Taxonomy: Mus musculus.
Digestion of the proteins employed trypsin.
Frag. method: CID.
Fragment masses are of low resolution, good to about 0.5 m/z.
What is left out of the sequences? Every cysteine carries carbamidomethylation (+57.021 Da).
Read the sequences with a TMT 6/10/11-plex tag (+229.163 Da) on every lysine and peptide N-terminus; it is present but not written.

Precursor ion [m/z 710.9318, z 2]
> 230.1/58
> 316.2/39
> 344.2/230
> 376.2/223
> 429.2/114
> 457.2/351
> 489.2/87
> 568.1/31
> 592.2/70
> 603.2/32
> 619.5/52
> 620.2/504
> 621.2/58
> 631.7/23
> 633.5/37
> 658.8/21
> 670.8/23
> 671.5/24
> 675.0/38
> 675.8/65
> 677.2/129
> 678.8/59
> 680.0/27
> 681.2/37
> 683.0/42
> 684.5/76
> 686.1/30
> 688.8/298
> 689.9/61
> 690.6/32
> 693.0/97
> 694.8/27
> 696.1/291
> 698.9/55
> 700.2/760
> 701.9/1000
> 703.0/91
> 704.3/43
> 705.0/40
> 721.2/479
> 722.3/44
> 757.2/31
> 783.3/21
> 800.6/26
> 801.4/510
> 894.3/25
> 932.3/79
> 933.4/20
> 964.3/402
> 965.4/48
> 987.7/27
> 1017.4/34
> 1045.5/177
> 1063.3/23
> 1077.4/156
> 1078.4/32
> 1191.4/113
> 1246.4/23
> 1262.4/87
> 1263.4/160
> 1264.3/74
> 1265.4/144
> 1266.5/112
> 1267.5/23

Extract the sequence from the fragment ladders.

Neutral precursor mass: 1419.849 Da, from m/z 710.9318 at charge 2+.

y ions: C-terminus first, starting mass water plus a proton (19.018):
y1 376.2: +357.2 = K(+229.16)
y2 489.2: +113.0 = L/I
y4 700.2: +211.0 = tentatively N + P, order unknown
y5 801.4: +101.2 = T
y6 964.3: +162.9 = Y
y7 1077.4: +113.1 = L/I
Interval from the last y ion to the full peptide (MH+): 343.5 = N with the terminal +229.16

We read the b series from the N-terminus, starting from a proton (1.007):
b1 344.2: +343.2 = N with the terminal +229.16
b2 457.2: +113.0 = L/I
b3 620.2: +163.0 = Y
b4 721.2: +101.0 = T
b6 932.3: +211.1 = tentatively N + P, order unknown
b7 1045.5: +113.2 = L/I
Spacing between the final b ion and MH+ minus water: 357.3 = K(+229.16)

The steps fix NLYT[211.1 Da]LK, where a mass stands for residues that they leave open. L = Leu or Ile.

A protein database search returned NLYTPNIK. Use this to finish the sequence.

The gap of 211.1 is PN, calculated 211.096.
Peptide mass: 1419.849 Da (calculated).

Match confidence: 0.99
Assignments: a1 (316.2); b1 (344.2); y1 (376.2); a2 (429.2); b2 (457.2); y2 (489.2); a3 (592.2); b3 (620.2); b3 13C (621.2); y4 (700.2); precursor-H2O++ (701.9); b4-NH3 (704.3); b4 (721.2); b4 13C (722.3); y5-H2O (783.3); y5 (801.4); b6 (932.3); b6 13C (933.4); y6 (964.3); y6 13C (965.4); a7 (1017.4); b7 (1045.5); y7 (1077.4); y7 13C (1078.4)